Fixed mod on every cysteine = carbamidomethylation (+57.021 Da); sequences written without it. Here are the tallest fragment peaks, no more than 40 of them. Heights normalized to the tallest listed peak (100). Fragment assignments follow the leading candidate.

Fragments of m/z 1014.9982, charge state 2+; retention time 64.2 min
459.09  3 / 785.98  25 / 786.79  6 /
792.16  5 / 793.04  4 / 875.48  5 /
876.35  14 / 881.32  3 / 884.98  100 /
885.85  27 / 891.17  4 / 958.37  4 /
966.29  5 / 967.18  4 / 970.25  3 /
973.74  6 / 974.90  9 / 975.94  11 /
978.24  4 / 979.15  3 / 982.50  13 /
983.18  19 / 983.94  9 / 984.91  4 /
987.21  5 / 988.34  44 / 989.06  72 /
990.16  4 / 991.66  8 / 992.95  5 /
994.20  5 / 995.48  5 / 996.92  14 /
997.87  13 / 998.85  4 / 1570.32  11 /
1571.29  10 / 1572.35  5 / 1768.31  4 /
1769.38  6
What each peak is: 459.09 = b4, 785.98 = y13^2+, 792.16 = y6, 876.35 = y15-18^2+ or y15-17^2+, 884.98 = y15^2+, 891.17 = y7, 1570.32 = y13, 1571.29 = y13 M+1
ID: LM[+15.9949]PTPQGSFYVQNDIFR [40%]
Observed mass: 2027.982 Da

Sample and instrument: For digestion, trypsin was used. Spectra were acquired by CID fragmentation. Expect fragment mass errors of up to 0.5 m/z.